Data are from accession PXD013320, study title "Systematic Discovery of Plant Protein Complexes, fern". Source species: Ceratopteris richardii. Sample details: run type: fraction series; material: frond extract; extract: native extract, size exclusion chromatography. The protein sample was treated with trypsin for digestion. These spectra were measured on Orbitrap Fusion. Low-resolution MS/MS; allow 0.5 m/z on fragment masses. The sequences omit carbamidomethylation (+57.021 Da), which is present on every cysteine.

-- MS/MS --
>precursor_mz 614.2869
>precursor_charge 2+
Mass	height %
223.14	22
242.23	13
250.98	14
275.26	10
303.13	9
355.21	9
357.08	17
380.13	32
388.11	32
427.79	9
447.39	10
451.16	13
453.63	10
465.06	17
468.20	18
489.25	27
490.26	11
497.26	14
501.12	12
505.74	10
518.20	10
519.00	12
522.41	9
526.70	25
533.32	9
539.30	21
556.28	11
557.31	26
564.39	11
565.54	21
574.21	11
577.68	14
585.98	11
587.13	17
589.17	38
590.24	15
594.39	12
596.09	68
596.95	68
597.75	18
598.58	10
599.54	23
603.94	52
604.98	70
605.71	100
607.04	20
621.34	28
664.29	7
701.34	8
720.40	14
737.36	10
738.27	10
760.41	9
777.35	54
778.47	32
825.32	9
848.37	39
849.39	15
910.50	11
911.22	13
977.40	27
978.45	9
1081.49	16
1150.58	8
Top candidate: SYEAGVGVM(ox)GNK (high)
Mods: oxidation on M9
Molecular formula: C51H82N14O19S
Monoisotopic mass: 1226.5601 Da
Error: -0.7 ppm
Matched intensity: 39%
Backbone bonds with an ion: 8 of 11
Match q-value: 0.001
From protein: Large ribosomal subunit protein uL3c (KP509_08G072800, A0A8T2U6U0)
Organism: Ceratopteris richardii
Measured neutral mass: 1226.559 Da
Cleavage: one end was not made by the enzyme
Stretches of unproven order: S1-Y2, M9-N11
Fragment annotation: [(465.06, "y4"), (621.34, "y6"), (720.40, "y7"), (777.35, "y8"), (848.37, "y9"), (977.40, "y10"), (489.25, "y10(2+)"), (250.98, "b2"), (380.13, "b3"), (451.16, "b4"), (664.29, "b7"), (1081.49, "b11"), (589.17, "b6-H2O"), (223.14, "a2"), (605.71, "parent-H2O(2+)"), (590.24, "b6-H2O M+1"), (778.47, "y8 M+1"), (849.39, "y9 M+1"), (978.45, "y10 M+1")]